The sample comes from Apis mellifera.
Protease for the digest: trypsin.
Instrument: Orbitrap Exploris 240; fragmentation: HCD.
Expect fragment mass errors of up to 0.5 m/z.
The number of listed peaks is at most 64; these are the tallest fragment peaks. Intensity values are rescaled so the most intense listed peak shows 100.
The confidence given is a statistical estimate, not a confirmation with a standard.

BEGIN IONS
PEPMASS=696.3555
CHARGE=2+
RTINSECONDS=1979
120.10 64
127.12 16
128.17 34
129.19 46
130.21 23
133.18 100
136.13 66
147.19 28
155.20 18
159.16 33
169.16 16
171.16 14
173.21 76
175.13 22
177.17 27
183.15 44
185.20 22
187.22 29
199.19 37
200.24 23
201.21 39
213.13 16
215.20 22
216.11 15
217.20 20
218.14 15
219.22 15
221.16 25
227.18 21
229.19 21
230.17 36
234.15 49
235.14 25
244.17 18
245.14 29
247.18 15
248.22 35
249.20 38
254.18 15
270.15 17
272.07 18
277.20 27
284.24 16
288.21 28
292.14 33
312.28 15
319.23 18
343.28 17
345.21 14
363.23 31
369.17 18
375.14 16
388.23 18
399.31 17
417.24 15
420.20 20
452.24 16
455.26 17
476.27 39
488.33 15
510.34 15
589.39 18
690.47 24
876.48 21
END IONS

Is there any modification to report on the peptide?
The answer is no.

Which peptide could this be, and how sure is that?
1. VTADEWTIIDTK (99%)

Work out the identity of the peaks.
147.19 is y1, 248.22 is y2, 363.23 is y3, 476.27 is y4, 589.39 is y5, 690.47 is y6, 876.48 is y7, 201.21 is b2, 272.07 is b3, 129.19 is y1-H2O, 345.21 is y3-H2O, 183.15 is b2-H2O, 254.18 is b3-H2O, 369.17 is b4-H2O, 173.21 is a2, 244.17 is a3, 488.33 is a5, 159.16 is imm W

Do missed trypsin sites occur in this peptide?
Missed sites: 0.

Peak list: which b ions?
b2 and b3.